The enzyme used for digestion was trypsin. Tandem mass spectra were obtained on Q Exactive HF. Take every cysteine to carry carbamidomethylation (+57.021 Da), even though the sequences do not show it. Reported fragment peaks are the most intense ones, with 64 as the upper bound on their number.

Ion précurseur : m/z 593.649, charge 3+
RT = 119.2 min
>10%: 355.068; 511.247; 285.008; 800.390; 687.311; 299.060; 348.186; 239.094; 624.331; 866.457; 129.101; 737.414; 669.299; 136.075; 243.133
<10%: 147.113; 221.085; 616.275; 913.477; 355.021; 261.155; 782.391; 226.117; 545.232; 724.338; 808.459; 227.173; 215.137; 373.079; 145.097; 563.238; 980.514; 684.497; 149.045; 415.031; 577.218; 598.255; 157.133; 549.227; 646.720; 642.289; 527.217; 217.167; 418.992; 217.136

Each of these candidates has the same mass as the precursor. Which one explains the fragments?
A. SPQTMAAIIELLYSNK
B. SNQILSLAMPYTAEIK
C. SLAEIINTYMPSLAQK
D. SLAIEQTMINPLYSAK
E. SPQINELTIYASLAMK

A, i.e. SPQTMAAIIELLYSNK. Looking at matched b and y ions, we get 12 for A, 1 for B, 1 for C, 1 for D and 2 for E.

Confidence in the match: high
Fragment matches: 147.11 (y1); 261.16 (y2); 348.19 (y3); 511.25 (y4); 624.33 (y5); 737.41 (y6); 866.46 (y7); 545.23 (b5); 616.28 (b6); 687.31 (b7); 800.39 (b8); 913.48 (b9); 129.10 (y1-18); 598.26 (b6-18); 669.30 (b7-18); 782.39 (b8-18); 215.14 (internal IE-28); 226.12 (internal PQ); 227.17 (internal II); 243.13 (internal IE); 136.08 (immonium Y)